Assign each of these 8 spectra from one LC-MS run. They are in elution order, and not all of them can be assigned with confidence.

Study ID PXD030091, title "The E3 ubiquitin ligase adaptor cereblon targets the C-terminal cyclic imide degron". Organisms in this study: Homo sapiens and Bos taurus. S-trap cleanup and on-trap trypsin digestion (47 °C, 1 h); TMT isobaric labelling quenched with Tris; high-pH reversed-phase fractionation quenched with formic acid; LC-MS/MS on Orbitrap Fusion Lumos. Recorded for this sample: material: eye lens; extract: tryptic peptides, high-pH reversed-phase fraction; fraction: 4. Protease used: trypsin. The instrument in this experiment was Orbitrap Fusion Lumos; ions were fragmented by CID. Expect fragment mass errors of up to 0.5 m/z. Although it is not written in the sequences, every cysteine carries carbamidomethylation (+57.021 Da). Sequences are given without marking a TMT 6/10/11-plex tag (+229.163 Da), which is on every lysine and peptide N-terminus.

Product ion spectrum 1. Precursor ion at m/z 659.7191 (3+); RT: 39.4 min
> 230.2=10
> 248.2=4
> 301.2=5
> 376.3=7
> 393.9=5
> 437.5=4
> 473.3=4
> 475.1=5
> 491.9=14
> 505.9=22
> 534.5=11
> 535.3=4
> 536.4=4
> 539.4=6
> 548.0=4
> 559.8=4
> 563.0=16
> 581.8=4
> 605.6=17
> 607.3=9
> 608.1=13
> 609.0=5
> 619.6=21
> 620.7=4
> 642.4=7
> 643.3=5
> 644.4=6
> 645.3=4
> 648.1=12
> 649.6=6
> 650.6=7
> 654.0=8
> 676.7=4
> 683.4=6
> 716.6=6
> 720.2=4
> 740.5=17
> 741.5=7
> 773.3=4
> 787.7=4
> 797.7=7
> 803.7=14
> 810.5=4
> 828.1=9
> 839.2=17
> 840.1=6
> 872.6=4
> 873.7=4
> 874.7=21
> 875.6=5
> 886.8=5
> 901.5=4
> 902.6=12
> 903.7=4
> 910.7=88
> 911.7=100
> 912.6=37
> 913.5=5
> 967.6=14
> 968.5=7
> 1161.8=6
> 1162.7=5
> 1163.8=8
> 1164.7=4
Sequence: AAGKSHGGLGGSYK, probability 0.99
Calculated mass: 1976.1412 Da
Error: -2.9 ppm
Cleavages seen: 11 of 13
Precursor neutral mass: 1976.135 Da
Order taken from the database: G3-S5
Assignments:
> 230.2=10 <?>
> 248.2=4 <?>
> 301.2=5 <b1>
> 376.3=7 <y1>
> 393.9=5 <?>
> 437.5=4 <?>
> 473.3=4 <?>
> 475.1=5 <?>
> 491.9=14 <?>
> 505.9=22 <b6(2+)>
> 534.5=11 <b7(2+)>
> 535.3=4 <?>
> 536.4=4 <?>
> 539.4=6 <y2>
> 548.0=4 <?>
> 559.8=4 <?>
> 563.0=16 <b8(2+)>
> 581.8=4 <?>
> 605.6=17 <?>
> 607.3=9 <?>
> 608.1=13 <?>
> 609.0=5 <?>
> 619.6=21 <b9(2+)>
> 620.7=4 <?>
> 642.4=7 <?>
> 643.3=5 <?>
> 644.4=6 <?>
> 645.3=4 <?>
> 648.1=12 <b10(2+)>
> 649.6=6 <?>
> 650.6=7 <?>
> 654.0=8 <?>
> 676.7=4 <b11(2+)>
> 683.4=6 <y4>
> 716.6=6 <?>
> 720.2=4 <?>
> 740.5=17 <y5>
> 741.5=7 <y5+i>
> 773.3=4 <?>
> 787.7=4 <?>
> 797.7=7 <?>
> 803.7=14 <y12(2+)>
> 810.5=4 <?>
> 828.1=9 <?>
> 839.2=17 <y13(2+)>
> 840.1=6 <?>
> 872.6=4 <?>
> 873.7=4 <b5>
> 874.7=21 <?>
> 875.6=5 <?>
> 886.8=5 <?>
> 901.5=4 <?>
> 902.6=12 <?>
> 903.7=4 <?>
> 910.7=88 <y7>
> 911.7=100 <?>
> 912.6=37 <?>
> 913.5=5 <?>
> 967.6=14 <y8>
> 968.5=7 <y8+i>
> 1161.8=6 <?>
> 1162.7=5 <?>
> 1163.8=8 <?>
> 1164.7=4 <?>

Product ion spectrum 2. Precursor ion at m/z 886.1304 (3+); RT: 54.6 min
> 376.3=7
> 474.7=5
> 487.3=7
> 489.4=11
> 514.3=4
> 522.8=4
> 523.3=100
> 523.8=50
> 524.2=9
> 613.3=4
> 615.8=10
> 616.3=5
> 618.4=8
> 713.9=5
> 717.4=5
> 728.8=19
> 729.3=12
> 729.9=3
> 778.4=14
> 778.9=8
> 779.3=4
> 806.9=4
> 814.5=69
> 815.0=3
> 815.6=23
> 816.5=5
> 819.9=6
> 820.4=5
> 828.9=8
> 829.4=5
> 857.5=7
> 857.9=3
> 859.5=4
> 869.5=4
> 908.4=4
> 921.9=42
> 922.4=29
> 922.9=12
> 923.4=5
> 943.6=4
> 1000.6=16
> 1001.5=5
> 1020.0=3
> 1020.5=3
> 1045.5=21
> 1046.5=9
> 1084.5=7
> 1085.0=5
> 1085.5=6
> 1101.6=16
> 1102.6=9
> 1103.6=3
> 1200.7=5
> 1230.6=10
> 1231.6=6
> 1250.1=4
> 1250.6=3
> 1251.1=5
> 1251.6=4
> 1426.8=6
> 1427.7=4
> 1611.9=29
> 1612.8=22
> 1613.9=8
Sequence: GSRPSESN[Deamidated]GQPEVTGEPVELK, probability 0.90
Calculated mass: 2655.3757 Da
Error: -2.4 ppm
Cleavages seen: 11 of 20
Precursor neutral mass: 2655.369 Da
Order taken from the database: G1-N8, G9-Q10, P11-E12
Assignments:
> 376.3=7 <y1>
> 474.7=5 <?>
> 487.3=7 <?>
> 489.4=11 <y2>
> 514.3=4 <?>
> 522.8=4 <?>
> 523.3=100 <b8(2+)>
> 523.8=50 <?>
> 524.2=9 <?>
> 613.3=4 <?>
> 615.8=10 <b10(2+)>
> 616.3=5 <?>
> 618.4=8 <y3>
> 713.9=5 <y11(2+)>
> 717.4=5 <y4>
> 728.8=19 <b12(2+)>
> 729.3=12 <?>
> 729.9=3 <?>
> 778.4=14 <?>
> 778.9=8 <b13(2+)>
> 779.3=4 <?>
> 806.9=4 <y13(2+)>
> 814.5=69 <y5>
> 815.0=3 <?>
> 815.6=23 <?>
> 816.5=5 <?>
> 819.9=6 <b14-H2O(2+)>
> 820.4=5 <?>
> 828.9=8 <b14(2+)>
> 829.4=5 <?>
> 857.5=7 <b15(2+)>
> 857.9=3 <?>
> 859.5=4 <?>
> 869.5=4 <?>
> 908.4=4 <?>
> 921.9=42 <b16(2+)>
> 922.4=29 <?>
> 922.9=12 <?>
> 923.4=5 <?>
> 943.6=4 <y6>
> 1000.6=16 <y7>
> 1001.5=5 <y7+i>
> 1020.0=3 <b18(2+)>
> 1020.5=3 <?>
> 1045.5=21 <b8>
> 1046.5=9 <b8+i>
> 1084.5=7 <?>
> 1085.0=5 <?>
> 1085.5=6 <?>
> 1101.6=16 <y8>
> 1102.6=9 <?>
> 1103.6=3 <?>
> 1200.7=5 <y9>
> 1230.6=10 <b10>
> 1231.6=6 <b10+i>
> 1250.1=4 <?>
> 1250.6=3 <?>
> 1251.1=5 <?>
> 1251.6=4 <?>
> 1426.8=6 <y11>
> 1427.7=4 <y11+i>
> 1611.9=29 <y13>
> 1612.8=22 <y13+i>
> 1613.9=8 <?>

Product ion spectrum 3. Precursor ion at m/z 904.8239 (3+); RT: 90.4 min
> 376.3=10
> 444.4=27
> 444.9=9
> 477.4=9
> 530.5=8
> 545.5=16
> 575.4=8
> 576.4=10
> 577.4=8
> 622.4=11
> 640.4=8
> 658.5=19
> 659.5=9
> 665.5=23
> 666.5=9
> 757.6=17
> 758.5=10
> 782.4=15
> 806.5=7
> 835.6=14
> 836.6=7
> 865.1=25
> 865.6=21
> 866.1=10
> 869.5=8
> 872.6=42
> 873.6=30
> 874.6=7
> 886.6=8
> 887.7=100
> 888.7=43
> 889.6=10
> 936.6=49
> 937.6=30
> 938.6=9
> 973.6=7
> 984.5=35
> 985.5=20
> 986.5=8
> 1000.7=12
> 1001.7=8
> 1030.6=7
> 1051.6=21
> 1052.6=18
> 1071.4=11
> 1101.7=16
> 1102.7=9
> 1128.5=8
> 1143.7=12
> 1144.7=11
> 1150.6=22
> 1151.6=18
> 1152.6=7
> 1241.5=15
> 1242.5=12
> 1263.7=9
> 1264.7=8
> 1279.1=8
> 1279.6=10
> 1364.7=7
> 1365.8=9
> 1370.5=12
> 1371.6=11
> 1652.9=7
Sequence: NMFCSN[Deamidated]SGIEQLTIPGKK, probability 0.98
Calculated mass: 2711.4595 Da
Error: -3.5 ppm
Cleavages seen: 12 of 17
Precursor neutral mass: 2711.450 Da
Order taken from the database: N1-F3, Q11-L12, P15-K17
Assignments:
> 376.3=10 <y1>
> 444.4=27 <y4(2+)>
> 444.9=9 <?>
> 477.4=9 <?>
> 530.5=8 <?>
> 545.5=16 <?>
> 575.4=8 <?>
> 576.4=10 <?>
> 577.4=8 <?>
> 622.4=11 <b3>
> 640.4=8 <?>
> 658.5=19 <?>
> 659.5=9 <?>
> 665.5=23 <?>
> 666.5=9 <?>
> 757.6=17 <?>
> 758.5=10 <?>
> 782.4=15 <b4>
> 806.5=7 <b12(2+)>
> 835.6=14 <?>
> 836.6=7 <?>
> 865.1=25 <y12(2+)>
> 865.6=21 <?>
> 866.1=10 <?>
> 869.5=8 <b5>
> 872.6=42 <?>
> 873.6=30 <?>
> 874.6=7 <?>
> 886.6=8 <?>
> 887.7=100 <y4>
> 888.7=43 <y4+i>
> 889.6=10 <?>
> 936.6=49 <?>
> 937.6=30 <?>
> 938.6=9 <?>
> 973.6=7 <?>
> 984.5=35 <b6>
> 985.5=20 <b6+i>
> 986.5=8 <?>
> 1000.7=12 <y5>
> 1001.7=8 <y5+i>
> 1030.6=7 <?>
> 1051.6=21 <?>
> 1052.6=18 <?>
> 1071.4=11 <b7>
> 1101.7=16 <y6>
> 1102.7=9 <y6+i>
> 1128.5=8 <b8>
> 1143.7=12 <?>
> 1144.7=11 <?>
> 1150.6=22 <?>
> 1151.6=18 <?>
> 1152.6=7 <?>
> 1241.5=15 <b9>
> 1242.5=12 <b9+i>
> 1263.7=9 <?>
> 1264.7=8 <?>
> 1279.1=8 <?>
> 1279.6=10 <?>
> 1364.7=7 <?>
> 1365.8=9 <?>
> 1370.5=12 <b10>
> 1371.6=11 <b10+i>
> 1652.9=7 <?>

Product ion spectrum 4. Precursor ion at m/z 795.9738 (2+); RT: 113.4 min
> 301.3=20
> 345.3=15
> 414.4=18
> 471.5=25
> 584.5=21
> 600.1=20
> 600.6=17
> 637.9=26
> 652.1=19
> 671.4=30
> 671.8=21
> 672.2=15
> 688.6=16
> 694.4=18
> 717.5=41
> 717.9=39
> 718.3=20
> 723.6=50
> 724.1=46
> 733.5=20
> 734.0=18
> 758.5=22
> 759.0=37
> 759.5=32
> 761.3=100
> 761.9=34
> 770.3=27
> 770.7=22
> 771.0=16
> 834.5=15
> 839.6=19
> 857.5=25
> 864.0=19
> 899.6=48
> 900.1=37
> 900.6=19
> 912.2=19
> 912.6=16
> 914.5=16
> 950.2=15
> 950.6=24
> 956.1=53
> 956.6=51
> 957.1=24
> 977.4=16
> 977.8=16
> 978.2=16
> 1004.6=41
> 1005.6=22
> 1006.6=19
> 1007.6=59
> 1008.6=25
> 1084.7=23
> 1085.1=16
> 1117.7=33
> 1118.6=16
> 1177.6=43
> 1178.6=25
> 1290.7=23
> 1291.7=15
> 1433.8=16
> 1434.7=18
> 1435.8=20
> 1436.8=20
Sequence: ALGISSVFLQ[Deamidated]GLR, probability 0.95
Calculated mass: 1589.9344 Da
Error: -0.8 ppm
Cleavages seen: 10 of 12
Precursor neutral mass: 1589.933 Da
Order taken from the database: G11-R13
Assignments:
> 301.3=20 <b1>
> 345.3=15 <y3>
> 414.4=18 <b2>
> 471.5=25 <b3>
> 584.5=21 <b4>
> 600.1=20 <?>
> 600.6=17 <?>
> 637.9=26 <?>
> 652.1=19 <?>
> 671.4=30 <b5>
> 671.8=21 <?>
> 672.2=15 <?>
> 688.6=16 <?>
> 694.4=18 <?>
> 717.5=41 <?>
> 717.9=39 <?>
> 718.3=20 <?>
> 723.6=50 <?>
> 724.1=46 <?>
> 733.5=20 <?>
> 734.0=18 <?>
> 758.5=22 <b6>
> 759.0=37 <?>
> 759.5=32 <?>
> 761.3=100 <?>
> 761.9=34 <?>
> 770.3=27 <?>
> 770.7=22 <?>
> 771.0=16 <?>
> 834.5=15 <?>
> 839.6=19 <b7-H2O>
> 857.5=25 <b7>
> 864.0=19 <?>
> 899.6=48 <?>
> 900.1=37 <?>
> 900.6=19 <?>
> 912.2=19 <?>
> 912.6=16 <?>
> 914.5=16 <?>
> 950.2=15 <?>
> 950.6=24 <?>
> 956.1=53 <?>
> 956.6=51 <?>
> 957.1=24 <?>
> 977.4=16 <?>
> 977.8=16 <?>
> 978.2=16 <?>
> 1004.6=41 <b8>
> 1005.6=22 <b8+i>
> 1006.6=19 <?>
> 1007.6=59 <y9>
> 1008.6=25 <y9+i>
> 1084.7=23 <?>
> 1085.1=16 <?>
> 1117.7=33 <b9>
> 1118.6=16 <b9+i>
> 1177.6=43 <y11>
> 1178.6=25 <y11+i>
> 1290.7=23 <y12>
> 1291.7=15 <y12+i>
> 1433.8=16 <?>
> 1434.7=18 <?>
> 1435.8=20 <?>
> 1436.8=20 <?>

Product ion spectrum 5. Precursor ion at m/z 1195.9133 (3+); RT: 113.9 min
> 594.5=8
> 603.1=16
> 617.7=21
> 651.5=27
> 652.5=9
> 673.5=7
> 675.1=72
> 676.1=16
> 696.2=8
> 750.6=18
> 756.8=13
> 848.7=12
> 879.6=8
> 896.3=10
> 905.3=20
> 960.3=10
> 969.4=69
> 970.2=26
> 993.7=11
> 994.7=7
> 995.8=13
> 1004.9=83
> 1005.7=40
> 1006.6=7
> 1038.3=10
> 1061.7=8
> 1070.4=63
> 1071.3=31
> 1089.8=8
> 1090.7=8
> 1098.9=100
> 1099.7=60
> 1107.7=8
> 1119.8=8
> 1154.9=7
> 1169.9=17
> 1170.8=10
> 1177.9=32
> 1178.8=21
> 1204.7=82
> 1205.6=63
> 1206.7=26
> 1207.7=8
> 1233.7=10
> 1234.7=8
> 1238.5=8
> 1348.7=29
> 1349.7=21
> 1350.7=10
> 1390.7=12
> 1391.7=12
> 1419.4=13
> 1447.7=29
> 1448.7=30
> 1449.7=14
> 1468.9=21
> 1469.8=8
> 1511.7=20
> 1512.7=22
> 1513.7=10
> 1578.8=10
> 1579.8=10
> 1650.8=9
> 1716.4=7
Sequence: RQW[Oxidation]EICDDYPSLQAMGWPNNEVGSMK, probability 0.85 or none of these, probability 0.15
Calculated mass: 3584.6892 Da
Error: +8.0 ppm
Cleavages seen: 16 of 25
Precursor neutral mass: 3584.718 Da
Order taken from the database: R1-D7, P10-S11, S24-K26
Assignments:
> 594.5=8 <y3>
> 603.1=16 <y9(2+)>
> 617.7=21 <?>
> 651.5=27 <y4>
> 652.5=9 <y4+i>
> 673.5=7 <?>
> 675.1=72 <b8(2+)>
> 676.1=16 <?>
> 696.2=8 <y10(2+)>
> 750.6=18 <y5>
> 756.8=13 <?>
> 848.7=12 <b11(2+)>
> 879.6=8 <y6>
> 896.3=10 <?>
> 905.3=20 <b12(2+)>
> 960.3=10 <?>
> 969.4=69 <b13(2+)>
> 970.2=26 <?>
> 993.7=11 <y7>
> 994.7=7 <y7+i>
> 995.8=13 <?>
> 1004.9=83 <b14(2+)>
> 1005.7=40 <?>
> 1006.6=7 <?>
> 1038.3=10 <y17(2+)>
> 1061.7=8 <?>
> 1070.4=63 <b15(2+)>
> 1071.3=31 <?>
> 1089.8=8 <?>
> 1090.7=8 <?>
> 1098.9=100 <b16(2+)>
> 1099.7=60 <?>
> 1107.7=8 <y8>
> 1119.8=8 <y18(2+)>
> 1154.9=7 <?>
> 1169.9=17 <?>
> 1170.8=10 <?>
> 1177.9=32 <?>
> 1178.8=21 <?>
> 1204.7=82 <y9>
> 1205.6=63 <y9+i>
> 1206.7=26 <?>
> 1207.7=8 <?>
> 1233.7=10 <b7>
> 1234.7=8 <?>
> 1238.5=8 <?>
> 1348.7=29 <b8>
> 1349.7=21 <b8+i>
> 1350.7=10 <?>
> 1390.7=12 <y10>
> 1391.7=12 <y10+i>
> 1419.4=13 <?>
> 1447.7=29 <y11>
> 1448.7=30 <y11+i>
> 1449.7=14 <?>
> 1468.9=21 <?>
> 1469.8=8 <?>
> 1511.7=20 <b9>
> 1512.7=22 <b9+i>
> 1513.7=10 <?>
> 1578.8=10 <y12>
> 1579.8=10 <y12+i>
> 1650.8=9 <?>
> 1716.4=7 <?>

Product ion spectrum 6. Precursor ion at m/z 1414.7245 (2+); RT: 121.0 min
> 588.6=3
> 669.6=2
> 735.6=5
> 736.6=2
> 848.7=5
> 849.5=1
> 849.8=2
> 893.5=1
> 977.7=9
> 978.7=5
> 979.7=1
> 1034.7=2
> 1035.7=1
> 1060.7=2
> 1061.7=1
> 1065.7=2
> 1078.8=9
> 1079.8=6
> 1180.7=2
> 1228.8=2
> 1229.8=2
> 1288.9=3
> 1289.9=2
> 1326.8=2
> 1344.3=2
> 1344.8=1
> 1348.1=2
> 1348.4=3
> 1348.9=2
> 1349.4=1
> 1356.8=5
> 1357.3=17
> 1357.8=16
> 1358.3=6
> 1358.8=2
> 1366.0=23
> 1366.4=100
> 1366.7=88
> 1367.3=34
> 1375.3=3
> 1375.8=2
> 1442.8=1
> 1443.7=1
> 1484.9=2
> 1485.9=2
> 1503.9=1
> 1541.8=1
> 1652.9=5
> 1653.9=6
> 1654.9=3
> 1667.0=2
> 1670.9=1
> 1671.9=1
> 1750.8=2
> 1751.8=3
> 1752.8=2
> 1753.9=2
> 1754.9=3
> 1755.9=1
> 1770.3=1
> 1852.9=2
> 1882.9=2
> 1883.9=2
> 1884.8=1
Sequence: LSSAFIETPITLYTASHGASLS[Phospho]PR, probability 0.60 or LSSAFIETPITLYTASHGAS[Phospho]LSPR, probability 0.20 or LSSAFIETPITLYTAS[Phospho]HGASLSPR, probability 0.10
These differ only in where the modification sits.
Precursor neutral mass: 2827.434 Da
Assignments (top candidate):
> 588.6=3 <b4>
> 669.6=2 <y7-H3PO4>
> 735.6=5 <b5>
> 736.6=2 <b5+i>
> 848.7=5 <b6>
> 849.5=1 <?>
> 849.8=2 <?>
> 893.5=1 <?>
> 977.7=9 <b7>
> 978.7=5 <b7+i>
> 979.7=1 <?>
> 1034.7=2 <?>
> 1035.7=1 <?>
> 1060.7=2 <b8-H2O>
> 1061.7=1 <b8-H2O+i>
> 1065.7=2 <y11-H3PO4>
> 1078.8=9 <b8>
> 1079.8=6 <b8+i>
> 1180.7=2 <?>
> 1228.8=2 <y12-H3PO4>
> 1229.8=2 <?>
> 1288.9=3 <b10>
> 1289.9=2 <b10+i>
> 1326.8=2 <?>
> 1344.3=2 <?>
> 1344.8=1 <?>
> 1348.1=2 <?>
> 1348.4=3 <?>
> 1348.9=2 <?>
> 1349.4=1 <?>
> 1356.8=5 <?>
> 1357.3=17 <?>
> 1357.8=16 <?>
> 1358.3=6 <?>
> 1358.8=2 <?>
> 1366.0=23 <parent-H3PO4(2+)>
> 1366.4=100 <?>
> 1366.7=88 <?>
> 1367.3=34 <?>
> 1375.3=3 <?>
> 1375.8=2 <?>
> 1442.8=1 <?>
> 1443.7=1 <?>
> 1484.9=2 <?>
> 1485.9=2 <?>
> 1503.9=1 <?>
> 1541.8=1 <?>
> 1652.9=5 <y16-H3PO4>
> 1653.9=6 <y15>
> 1654.9=3 <y15+i>
> 1667.0=2 <?>
> 1670.9=1 <?>
> 1671.9=1 <?>
> 1750.8=2 <?>
> 1751.8=3 <?>
> 1752.8=2 <?>
> 1753.9=2 <?>
> 1754.9=3 <?>
> 1755.9=1 <?>
> 1770.3=1 <?>
> 1852.9=2 <?>
> 1882.9=2 <?>
> 1883.9=2 <?>
> 1884.8=1 <?>

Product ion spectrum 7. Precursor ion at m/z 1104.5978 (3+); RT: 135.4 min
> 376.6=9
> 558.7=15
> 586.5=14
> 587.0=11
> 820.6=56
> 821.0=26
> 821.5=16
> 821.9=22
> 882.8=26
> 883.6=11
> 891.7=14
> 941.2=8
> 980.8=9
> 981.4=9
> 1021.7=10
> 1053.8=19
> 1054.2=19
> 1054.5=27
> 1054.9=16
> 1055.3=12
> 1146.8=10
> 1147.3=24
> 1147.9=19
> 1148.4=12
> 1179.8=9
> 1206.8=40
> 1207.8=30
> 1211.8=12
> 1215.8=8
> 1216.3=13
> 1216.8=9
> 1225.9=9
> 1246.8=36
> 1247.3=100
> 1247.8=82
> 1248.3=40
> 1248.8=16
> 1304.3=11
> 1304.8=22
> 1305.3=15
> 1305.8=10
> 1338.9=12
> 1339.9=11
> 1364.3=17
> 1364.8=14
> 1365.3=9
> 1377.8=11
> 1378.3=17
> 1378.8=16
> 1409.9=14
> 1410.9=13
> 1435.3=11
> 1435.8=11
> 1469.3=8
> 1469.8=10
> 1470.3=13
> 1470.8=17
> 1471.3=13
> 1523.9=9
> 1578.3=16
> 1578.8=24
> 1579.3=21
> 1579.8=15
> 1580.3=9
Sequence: TLNFN[Deamidated]AEGEPELLMLANWRPAQPLK, probability 0.90
Calculated mass: 3310.7790 Da
Error: -2.2 ppm
Cleavages seen: 11 of 24
Precursor neutral mass: 3310.772 Da
Order taken from the database: T1-N3, G8-E9, P10-L15, N17-R19, P20-Q22, P23-L24
Assignments:
> 376.6=9 <y1>
> 558.7=15 <b3>
> 586.5=14 <y3>
> 587.0=11 <?>
> 820.6=56 <b5>
> 821.0=26 <?>
> 821.5=16 <?>
> 821.9=22 <?>
> 882.8=26 <y6>
> 883.6=11 <?>
> 891.7=14 <b6>
> 941.2=8 <?>
> 980.8=9 <?>
> 981.4=9 <?>
> 1021.7=10 <?>
> 1053.8=19 <y16(2+)>
> 1054.2=19 <?>
> 1054.5=27 <?>
> 1054.9=16 <?>
> 1055.3=12 <?>
> 1146.8=10 <y18(2+)>
> 1147.3=24 <?>
> 1147.9=19 <?>
> 1148.4=12 <?>
> 1179.8=9 <?>
> 1206.8=40 <?>
> 1207.8=30 <?>
> 1211.8=12 <?>
> 1215.8=8 <b19(2+)>
> 1216.3=13 <?>
> 1216.8=9 <?>
> 1225.9=9 <?>
> 1246.8=36 <y20(2+)>
> 1247.3=100 <?>
> 1247.8=82 <?>
> 1248.3=40 <?>
> 1248.8=16 <?>
> 1304.3=11 <y21(2+)>
> 1304.8=22 <?>
> 1305.3=15 <?>
> 1305.8=10 <?>
> 1338.9=12 <y9>
> 1339.9=11 <y9+i>
> 1364.3=17 <?>
> 1364.8=14 <?>
> 1365.3=9 <?>
> 1377.8=11 <y22(2+)>
> 1378.3=17 <?>
> 1378.8=16 <?>
> 1409.9=14 <y10>
> 1410.9=13 <y10+i>
> 1435.3=11 <?>
> 1435.8=11 <?>
> 1469.3=8 <?>
> 1469.8=10 <?>
> 1470.3=13 <?>
> 1470.8=17 <?>
> 1471.3=13 <?>
> 1523.9=9 <?>
> 1578.3=16 <?>
> 1578.8=24 <?>
> 1579.3=21 <?>
> 1579.8=15 <?>
> 1580.3=9 <?>

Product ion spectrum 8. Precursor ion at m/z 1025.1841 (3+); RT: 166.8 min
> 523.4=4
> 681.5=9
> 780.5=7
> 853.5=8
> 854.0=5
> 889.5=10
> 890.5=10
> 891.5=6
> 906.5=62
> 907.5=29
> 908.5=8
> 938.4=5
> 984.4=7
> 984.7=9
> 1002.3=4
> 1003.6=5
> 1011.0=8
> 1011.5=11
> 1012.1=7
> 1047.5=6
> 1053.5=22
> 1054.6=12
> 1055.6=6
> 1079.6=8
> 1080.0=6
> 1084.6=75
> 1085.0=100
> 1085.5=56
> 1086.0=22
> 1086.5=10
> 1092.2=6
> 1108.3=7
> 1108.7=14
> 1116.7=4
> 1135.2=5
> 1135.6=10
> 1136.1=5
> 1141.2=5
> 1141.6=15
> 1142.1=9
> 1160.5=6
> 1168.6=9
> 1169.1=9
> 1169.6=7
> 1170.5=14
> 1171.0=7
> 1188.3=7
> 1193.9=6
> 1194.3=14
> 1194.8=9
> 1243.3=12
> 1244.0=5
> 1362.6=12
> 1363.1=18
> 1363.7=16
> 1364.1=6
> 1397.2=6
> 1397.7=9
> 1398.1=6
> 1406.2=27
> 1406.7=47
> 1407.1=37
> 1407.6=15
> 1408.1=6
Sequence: LFDQFFGEHLLESDLFPASTSLSPF, probability 0.90
Calculated mass: 3072.5323 Da
Error: -0.6 ppm
Cleavages seen: 6 of 24
Precursor neutral mass: 3072.530 Da
Order taken from the database: L1-Q4, F5-L15, P17-A18, S19-L22, P24-F25
Assignments:
> 523.4=4 <?>
> 681.5=9 <?>
> 780.5=7 <?>
> 853.5=8 <?>
> 854.0=5 <?>
> 889.5=10 <?>
> 890.5=10 <?>
> 891.5=6 <?>
> 906.5=62 <y9>
> 907.5=29 <y9+i>
> 908.5=8 <?>
> 938.4=5 <?>
> 984.4=7 <?>
> 984.7=9 <?>
> 1002.3=4 <?>
> 1003.6=5 <?>
> 1011.0=8 <b15(2+)>
> 1011.5=11 <?>
> 1012.1=7 <?>
> 1047.5=6 <?>
> 1053.5=22 <y10>
> 1054.6=12 <y10+i>
> 1055.6=6 <?>
> 1079.6=8 <?>
> 1080.0=6 <?>
> 1084.6=75 <?>
> 1085.0=100 <b16(2+)>
> 1085.5=56 <?>
> 1086.0=22 <?>
> 1086.5=10 <?>
> 1092.2=6 <?>
> 1108.3=7 <?>
> 1108.7=14 <?>
> 1116.7=4 <?>
> 1135.2=5 <?>
> 1135.6=10 <?>
> 1136.1=5 <?>
> 1141.2=5 <?>
> 1141.6=15 <?>
> 1142.1=9 <?>
> 1160.5=6 <?>
> 1168.6=9 <?>
> 1169.1=9 <b18(2+)>
> 1169.6=7 <?>
> 1170.5=14 <?>
> 1171.0=7 <y21(2+)>
> 1188.3=7 <?>
> 1193.9=6 <?>
> 1194.3=14 <?>
> 1194.8=9 <?>
> 1243.3=12 <?>
> 1244.0=5 <?>
> 1362.6=12 <?>
> 1363.1=18 <b22(2+)>
> 1363.7=16 <?>
> 1364.1=6 <?>
> 1397.2=6 <?>
> 1397.7=9 <?>
> 1398.1=6 <?>
> 1406.2=27 <?>
> 1406.7=47 <b23(2+)>
> 1407.1=37 <?>
> 1407.6=15 <?>
> 1408.1=6 <?>